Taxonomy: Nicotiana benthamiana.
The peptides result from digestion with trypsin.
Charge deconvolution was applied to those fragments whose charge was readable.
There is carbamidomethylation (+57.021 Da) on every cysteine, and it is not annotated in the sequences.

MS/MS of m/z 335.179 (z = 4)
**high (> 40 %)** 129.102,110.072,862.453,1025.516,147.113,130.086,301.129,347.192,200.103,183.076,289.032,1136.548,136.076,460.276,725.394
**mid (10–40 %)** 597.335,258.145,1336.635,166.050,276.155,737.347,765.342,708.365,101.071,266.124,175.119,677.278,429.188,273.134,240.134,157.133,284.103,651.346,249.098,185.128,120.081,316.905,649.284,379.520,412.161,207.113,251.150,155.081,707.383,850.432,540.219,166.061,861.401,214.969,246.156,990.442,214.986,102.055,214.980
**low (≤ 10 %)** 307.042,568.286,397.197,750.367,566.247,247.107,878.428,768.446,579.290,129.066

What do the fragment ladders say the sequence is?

The precursor at m/z 335.179, charge 4+, has a neutral mass of 1336.687 Da.

For the y series, read from the C-terminus and start from water plus a proton (19.018):
y1 147.113: +128.095 = K
y2 276.155: +129.042 = E
y3 347.192: +71.037 = A
y4 460.276: +113.084 = L/I
y5 597.335: +137.059 = H
y6 725.394: +128.059 = Q
y7 862.453: +137.059 = H
y8 1025.516: +163.063 = Y
Spacing between the final y ion and MH+: 312.18 = an open gap

b ladder, starting at 1.007 for a proton, read from the N-terminus:
b2 185.128: +184.121 = a gap that could be A + L/I
b(n) 878.428: +693.300 = an open gap

The complement of y 1025.516 lies 128.06 from b 185.128: Q

Result: {184.121}QYHQHLAEK, incomplete where a mass is shown. L is written for L/I.

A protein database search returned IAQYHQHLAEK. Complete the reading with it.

Gap 184.121 -> IA (184.121)
Calculated mass 1336.689 Da; observed 1336.687 Da.

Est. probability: 0.99
Peak labels:
ion	m/z
Imm-Q	101.071
Imm-E	102.055
Imm-H	110.072
y1-H2O	129.102
y1-NH3	130.086
Imm-Y	136.076
y1	147.113
a2	157.133
b2	185.128
int. AQ	200.103
int. HL	251.150
y2-H2O	258.145
int. HQ	266.124
int. YH-CO	273.134
y2	276.155
int. YH	301.129
y3	347.192
int. QYH	429.188
y4	460.276
int. YHQH	566.247
y9-H2O²⁺	568.286
y5	597.335
y6-H2O	707.383
y6-NH3	708.365
y6	725.394
a7	850.432
b7-NH3	861.401
y7	862.453
b7	878.428
y8	1025.516
y9-NH3	1136.548